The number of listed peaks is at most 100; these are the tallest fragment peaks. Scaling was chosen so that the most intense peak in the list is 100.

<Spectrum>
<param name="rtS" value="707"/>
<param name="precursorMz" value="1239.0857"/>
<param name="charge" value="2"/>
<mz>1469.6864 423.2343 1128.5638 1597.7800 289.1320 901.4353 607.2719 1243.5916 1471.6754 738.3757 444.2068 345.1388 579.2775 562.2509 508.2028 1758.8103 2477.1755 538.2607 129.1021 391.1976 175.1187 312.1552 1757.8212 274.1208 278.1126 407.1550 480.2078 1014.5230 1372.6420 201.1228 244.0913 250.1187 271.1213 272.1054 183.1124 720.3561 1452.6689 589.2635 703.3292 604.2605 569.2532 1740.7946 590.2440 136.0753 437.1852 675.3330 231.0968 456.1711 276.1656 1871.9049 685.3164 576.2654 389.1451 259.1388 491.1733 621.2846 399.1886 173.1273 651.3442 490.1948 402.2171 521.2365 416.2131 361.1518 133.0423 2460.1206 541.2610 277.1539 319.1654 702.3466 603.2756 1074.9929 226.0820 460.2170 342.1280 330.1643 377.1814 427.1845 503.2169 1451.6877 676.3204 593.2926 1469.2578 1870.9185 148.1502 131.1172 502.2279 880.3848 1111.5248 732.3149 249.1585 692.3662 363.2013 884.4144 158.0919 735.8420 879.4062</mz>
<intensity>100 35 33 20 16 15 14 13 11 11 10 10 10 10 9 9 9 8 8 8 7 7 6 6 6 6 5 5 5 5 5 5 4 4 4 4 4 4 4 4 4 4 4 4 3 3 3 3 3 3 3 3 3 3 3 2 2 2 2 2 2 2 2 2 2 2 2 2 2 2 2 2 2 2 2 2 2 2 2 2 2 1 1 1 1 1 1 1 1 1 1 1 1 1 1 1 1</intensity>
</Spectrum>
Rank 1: VTENYLC(+57.02)KPEDNIYSIDFTR (prob. 99%)
Molecular formula: C109H165N27O37S | Theoretical neutral mass: 2476.1580 Da | Share of listed intensity explained: 81% | Neutral mass: 2476.157 Da | Order not fixed by the main ion series: V1-T2
Peak assignments:
1469.69	y12
423.23	y3
1128.56	y9
1597.78	y13
289.13	C(+57.02)K internal
901.44	y7
607.27	b5
1243.59	y10
738.38	y6
444.21	b4
345.14	TEN internal
579.28	a5
508.20	TENY internal
1758.81	y14 isotope
538.26	y4
391.20	NYL internal
175.12	y1
312.16	b3-H2O
1757.82	y14
274.12	LC(+57.02) internal
278.11	NY internal
407.16	ENY internal
1014.52	y8
1372.64	y11
201.12	b2
244.09	EN internal
250.12	NY-CO internal
183.11	b2-H2O
720.36	b6
1452.67	y12-NH3
589.26	b5-H2O
703.33	b6-NH3
569.25	PEDNI internal
1740.79	y14-NH3
590.24	b5-NH3
136.08	imm(Y)
437.19	YLC(+57.02) internal
231.10	TE internal
456.17	PEDN internal
276.17	y2
389.15	ENY-H2O internal
259.14	y2-NH3
173.13	a2
651.34	y5
402.22	LC(+57.02)K internal
521.24	y4-NH3
416.21	a4
133.04	imm(C(cam))
277.15	YL internal
702.35	b6-H2O
226.08	EN-H2O internal
342.13	PED internal
330.16	b3
427.18	b4-NH3
1451.69	y12-H2O
880.38	b7
732.31	PEDNIY internal
249.16	YL-CO internal
884.41	y7-NH3
158.09	y1-NH3
879.41	y14²⁺

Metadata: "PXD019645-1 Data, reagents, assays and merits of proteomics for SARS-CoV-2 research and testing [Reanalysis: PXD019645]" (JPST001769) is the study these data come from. The digest was prepared with trypsin. Recorded on Orbitrap Fusion Lumos.